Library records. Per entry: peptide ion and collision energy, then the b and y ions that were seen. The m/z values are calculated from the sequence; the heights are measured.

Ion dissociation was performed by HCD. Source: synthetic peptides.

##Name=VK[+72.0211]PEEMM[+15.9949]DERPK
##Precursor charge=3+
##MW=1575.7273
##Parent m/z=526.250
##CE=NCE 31
Ion m/z,int,assignment
147.113,38,y1
244.166,17,y2
263.647,3,b4++
265.158,3,y4++
300.192,60,b2
322.672,5,y5++
400.267,18,y3
461.710,16,y7++
526.287,1000,b4
529.309,22,y4
590.752,7,y9++
639.279,163,y10++
644.336,21,y5
655.330,12,b5
739.337,4,y11++
786.370,8,b6
791.372,22,y6
1051.455,19,y8
1180.497,9,y9
$$$$

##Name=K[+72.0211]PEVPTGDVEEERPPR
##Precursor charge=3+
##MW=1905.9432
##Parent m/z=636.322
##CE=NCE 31
Ion m/z,int,assignment
175.119,113,y1
214.113,5,b3++
263.166,14,y4++
272.172,66,y2
298.176,146,b2
327.688,28,y5++
369.224,38,y3
392.209,26,y6++
427.219,233,b3
456.730,19,y7++
506.265,238,y8++
525.326,31,y4
526.287,155,b4
563.778,10,y9++
592.289,41,y10++
642.813,80,y11++
691.339,1000,y12++
724.388,16,b6
740.873,209,y13++
769.870,10,b13++
783.411,16,y6
805.394,139,y14++
818.397,21,b14++
853.921,308,y15++
896.436,46,b8
1011.522,6,y8
1124.547,6,b10
1126.549,14,y9
1381.671,17,y12
$$$$

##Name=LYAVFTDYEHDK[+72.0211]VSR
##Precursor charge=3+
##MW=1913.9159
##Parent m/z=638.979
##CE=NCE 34
Ion m/z,int,assignment
175.119,521,y1
262.151,303,y2
277.155,825,b2
348.192,520,b3
361.219,84,y3
407.214,247,y6++
553.267,343,y8++
561.336,265,y4
610.781,268,y9++
661.305,473,y10++
676.362,347,y5
734.839,1000,y11++
784.373,300,y12++
813.421,742,y6
819.892,433,y13++
827.393,392,b13++
870.909,64,b14++
901.423,348,y14++
942.464,443,y7
1105.527,420,y8
1220.554,412,y9
1321.602,483,y10
1468.670,264,y11
$$$$